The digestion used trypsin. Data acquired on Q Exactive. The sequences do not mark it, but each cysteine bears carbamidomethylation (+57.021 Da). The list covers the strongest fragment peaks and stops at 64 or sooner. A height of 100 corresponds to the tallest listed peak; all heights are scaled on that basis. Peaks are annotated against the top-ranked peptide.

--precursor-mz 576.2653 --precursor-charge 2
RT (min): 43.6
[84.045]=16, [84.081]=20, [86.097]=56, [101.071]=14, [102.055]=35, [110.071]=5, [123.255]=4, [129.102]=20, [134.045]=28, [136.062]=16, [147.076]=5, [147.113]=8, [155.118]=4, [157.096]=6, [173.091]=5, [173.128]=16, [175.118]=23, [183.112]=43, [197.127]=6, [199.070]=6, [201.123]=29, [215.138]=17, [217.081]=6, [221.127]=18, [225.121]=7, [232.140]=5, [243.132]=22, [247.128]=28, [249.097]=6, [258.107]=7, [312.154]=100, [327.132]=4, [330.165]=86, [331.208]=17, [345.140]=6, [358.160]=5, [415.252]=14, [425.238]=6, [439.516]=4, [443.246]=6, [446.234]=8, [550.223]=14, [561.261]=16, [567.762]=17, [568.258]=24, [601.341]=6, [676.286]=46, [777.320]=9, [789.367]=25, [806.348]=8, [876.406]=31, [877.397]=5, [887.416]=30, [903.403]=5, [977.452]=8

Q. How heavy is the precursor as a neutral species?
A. Result 1150.516 Da; calc: (m/z − 1.00728) × 2.

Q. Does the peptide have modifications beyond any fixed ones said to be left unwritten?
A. No, nothing to report.

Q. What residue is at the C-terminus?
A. R = arginine.

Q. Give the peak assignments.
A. 86.097 (imm L/I), 147.076 (a2), 175.118 (y1), 232.140 (y2), 258.107 (b3-H2O), 331.208 (y3), 345.140 (b4-H2O), 446.234 (y4), 561.261 (y5), 676.286 (y6), 789.367 (y7), 876.406 (y8), 977.452 (y9)

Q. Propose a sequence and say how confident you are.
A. SSTSIDDDVGR, 90%